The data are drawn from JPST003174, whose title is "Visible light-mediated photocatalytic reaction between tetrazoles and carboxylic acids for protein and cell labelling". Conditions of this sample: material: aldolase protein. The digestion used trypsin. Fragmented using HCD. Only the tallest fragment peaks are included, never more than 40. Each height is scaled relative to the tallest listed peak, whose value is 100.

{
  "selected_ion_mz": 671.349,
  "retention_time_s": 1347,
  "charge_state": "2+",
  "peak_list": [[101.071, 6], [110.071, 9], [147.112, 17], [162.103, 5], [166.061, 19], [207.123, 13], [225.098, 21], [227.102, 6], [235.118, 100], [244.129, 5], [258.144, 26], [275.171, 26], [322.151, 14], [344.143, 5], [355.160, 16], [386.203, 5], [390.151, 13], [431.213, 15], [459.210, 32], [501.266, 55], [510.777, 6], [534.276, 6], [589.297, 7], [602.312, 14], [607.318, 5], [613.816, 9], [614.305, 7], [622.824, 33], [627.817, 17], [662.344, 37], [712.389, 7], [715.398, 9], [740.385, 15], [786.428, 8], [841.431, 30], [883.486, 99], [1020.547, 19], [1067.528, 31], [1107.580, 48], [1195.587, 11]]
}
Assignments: 147.112 -> y1; 275.171 -> y2; 501.266 -> y4; 602.312 -> y5; 715.398 -> y6; 786.428 -> y7; 883.486 -> y8; 1020.547 -> y9; 510.777 -> y9^2+; 1107.580 -> y10; 622.824 -> y11^2+; 235.118 -> b2; 322.151 -> b3; 459.210 -> b4; 740.385 -> b7; 841.431 -> b8; 1067.528 -> b10; 1195.587 -> b11; 258.144 -> y2-NH3; 386.203 -> y3-H2O; 613.816 -> y11-H2O^2+; 614.305 -> y11-NH3^2+; 589.297 -> b11-H2O^2+; 207.123 -> a2; 431.213 -> a4; 712.389 -> a7; 662.344 -> prec-H2O^2+; 225.098 -> int HS; 227.102 -> int PE; 355.160 -> int PEQ; 101.071 -> imm Q; 110.071 -> imm H
Possible identities:
1) PHSHPALTPEQK (99%)
Modified residues: none
Molecular formula: C59H92N18O18
Share of listed intensity explained: 91%
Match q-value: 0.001
Observed mass: 1340.683 Da